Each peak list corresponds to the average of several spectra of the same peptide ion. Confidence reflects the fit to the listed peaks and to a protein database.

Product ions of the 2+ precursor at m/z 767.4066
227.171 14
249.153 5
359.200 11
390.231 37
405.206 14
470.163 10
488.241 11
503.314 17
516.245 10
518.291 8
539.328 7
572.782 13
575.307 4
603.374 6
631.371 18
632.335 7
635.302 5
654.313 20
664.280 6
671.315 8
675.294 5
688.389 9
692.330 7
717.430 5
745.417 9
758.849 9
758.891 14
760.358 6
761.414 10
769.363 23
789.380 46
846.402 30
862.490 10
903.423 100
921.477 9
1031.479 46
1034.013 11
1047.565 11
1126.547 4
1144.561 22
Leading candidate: LLYLQGGPGFESPR (almost certain)
Modified residues: none
Molecular formula: C71H108N18O20
Share of listed intensity explained: 78%
Residues the ladder does not order: S12-R14
Fragment ions: 359.200 is y3, 488.241 is y4, 635.302 is y5, 692.330 is y6, 789.380 is y7, 846.402 is y8, 903.423 is y9, 1031.479 is y10, 516.245 is y10++, 1144.561 is y11, 572.782 is y11++, 654.313 is y12++, 227.171 is b2, 390.231 is b3, 503.314 is b4, 631.371 is b5, 688.389 is b6, 745.417 is b7, 675.294 is y6-NH3, 1126.547 is y11-H2O, 603.374 is a5, 717.430 is a7, 758.891 is p-NH3++, 405.206 is YLQ internal, 518.291 is LYLQ internal

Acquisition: Organism: Zea mays. Fragmentation method: CID.